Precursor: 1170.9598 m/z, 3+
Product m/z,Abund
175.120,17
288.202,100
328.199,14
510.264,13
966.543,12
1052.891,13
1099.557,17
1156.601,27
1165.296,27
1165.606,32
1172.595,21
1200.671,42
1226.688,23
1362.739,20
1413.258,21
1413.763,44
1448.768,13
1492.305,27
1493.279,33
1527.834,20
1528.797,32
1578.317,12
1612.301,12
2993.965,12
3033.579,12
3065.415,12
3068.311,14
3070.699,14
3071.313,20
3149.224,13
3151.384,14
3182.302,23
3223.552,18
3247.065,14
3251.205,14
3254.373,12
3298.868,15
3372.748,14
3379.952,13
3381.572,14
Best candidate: GGLGATASATGSEGVNLHRPQVHIPSLGFAKPDLR, 0.90
Elemental formula: C153H248N48O47; Theoretical neutral mass: 3509.8491 Da; Bond coverage: 10 of 34; Protein match: Protein AHNAK2 (AHNAK2, Q8IVF2); Location: 5071-5105; Species: Homo sapiens; Precursor neutral mass: 3509.858 Da
Peaks accounted for: y2+ 288.20 | y26++ isotope 1413.76 | y11+ 1200.67 | y28++ 1492.31 | p-NH3+++ 1165.30 | y26++ 1413.26 | y25++ 1362.74 | y29++ 1527.83 | b23++ 1099.56 | y1+ 175.12 | b7-H2O+ 510.26 | y27++ 1448.77 | y30++ 1578.32

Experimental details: Material from Homo sapiens was analysed. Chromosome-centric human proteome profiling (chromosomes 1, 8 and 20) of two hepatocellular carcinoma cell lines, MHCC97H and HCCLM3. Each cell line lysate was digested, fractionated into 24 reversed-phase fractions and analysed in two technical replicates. Experimental condition: run type: fraction series; strain: MHCC97H; material: cells; health: hepatocellular carcinoma; method: Q Exactive, data-dependent LC-MS/MS. The fragmentation method was HCD.